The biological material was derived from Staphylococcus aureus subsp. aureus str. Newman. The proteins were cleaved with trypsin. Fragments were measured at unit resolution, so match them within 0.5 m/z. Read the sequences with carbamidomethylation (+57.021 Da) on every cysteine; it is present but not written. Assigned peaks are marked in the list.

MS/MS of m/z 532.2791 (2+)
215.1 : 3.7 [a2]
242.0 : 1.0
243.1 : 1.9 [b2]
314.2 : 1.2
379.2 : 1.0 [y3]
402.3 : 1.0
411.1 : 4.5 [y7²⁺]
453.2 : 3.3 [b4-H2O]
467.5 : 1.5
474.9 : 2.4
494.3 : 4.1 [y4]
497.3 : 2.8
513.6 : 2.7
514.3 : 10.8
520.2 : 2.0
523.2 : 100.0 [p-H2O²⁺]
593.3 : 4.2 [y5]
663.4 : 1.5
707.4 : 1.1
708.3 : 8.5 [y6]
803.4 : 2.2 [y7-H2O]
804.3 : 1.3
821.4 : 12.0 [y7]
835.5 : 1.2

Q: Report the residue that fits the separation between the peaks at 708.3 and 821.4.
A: Difference 113.1, in line with leucine or isoleucine (L/I) (residue mass 113.1).

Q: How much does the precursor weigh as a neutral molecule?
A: With 1.00728 as the proton mass, (m/z − 1.00728) × 2 = 1062.544 Da.

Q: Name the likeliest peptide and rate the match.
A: EIIDVDHSK[+8.0142]
How sure: confident
Lower-ranked matches: none

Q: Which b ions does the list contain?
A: b2.